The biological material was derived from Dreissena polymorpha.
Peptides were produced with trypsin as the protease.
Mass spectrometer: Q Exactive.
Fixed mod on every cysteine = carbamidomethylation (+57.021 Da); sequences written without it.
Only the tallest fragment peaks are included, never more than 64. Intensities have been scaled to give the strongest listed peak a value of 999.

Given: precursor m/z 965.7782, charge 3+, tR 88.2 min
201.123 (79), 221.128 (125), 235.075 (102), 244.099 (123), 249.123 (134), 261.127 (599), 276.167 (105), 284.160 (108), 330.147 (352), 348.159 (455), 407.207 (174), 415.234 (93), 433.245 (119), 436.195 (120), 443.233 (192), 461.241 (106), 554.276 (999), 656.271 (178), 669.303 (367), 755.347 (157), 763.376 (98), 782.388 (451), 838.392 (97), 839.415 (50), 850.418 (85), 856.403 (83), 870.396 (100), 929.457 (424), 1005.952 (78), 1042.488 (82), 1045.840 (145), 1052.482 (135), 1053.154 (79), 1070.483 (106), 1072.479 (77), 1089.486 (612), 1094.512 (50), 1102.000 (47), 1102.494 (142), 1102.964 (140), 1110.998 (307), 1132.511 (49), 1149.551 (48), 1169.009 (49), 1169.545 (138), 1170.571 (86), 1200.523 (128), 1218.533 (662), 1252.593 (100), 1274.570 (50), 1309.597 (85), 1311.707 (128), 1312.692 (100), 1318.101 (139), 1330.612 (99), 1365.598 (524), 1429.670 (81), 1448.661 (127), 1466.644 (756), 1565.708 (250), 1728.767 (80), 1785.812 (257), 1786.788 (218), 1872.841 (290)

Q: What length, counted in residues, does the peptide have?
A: The peptide is 24 residues long.

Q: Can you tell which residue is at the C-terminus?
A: Arginine, written R.

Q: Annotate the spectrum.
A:
y_2: 276.17
y_3: 407.21
y_4: 554.28
y_5: 669.30
y_6: 782.39
y_7: 929.46
y_8: 1089.49
y_9: 1218.53
y_10: 1365.60
y_11: 1466.64
y_12: 1565.71
y_13: 1728.77
y_14: 1785.81
y_15: 1872.84
y_18(2+): 1111.00
y_22(2+): 1318.10
b_2: 261.13
b_3: 348.16
b_4: 461.24
b_12: 1330.61
b_13: 1429.67
y_9-H2O: 1200.52
y_18-H2O(2+): 1102.00
y_18-NH3(2+): 1102.49
y_22-NH3(2+): 1309.60
b_3-CH4SO: 284.16
b_3-H2O: 330.15
b_4-H2O: 443.23
a_4: 433.25
int SI: 201.12
int TF-CO: 221.13
int M[Oxidation]S: 235.08
int TF: 249.12
int PNHS: 436.20

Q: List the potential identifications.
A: IM[Oxidation]SIVDPNHSGYVTFECFLDFMTR - 99%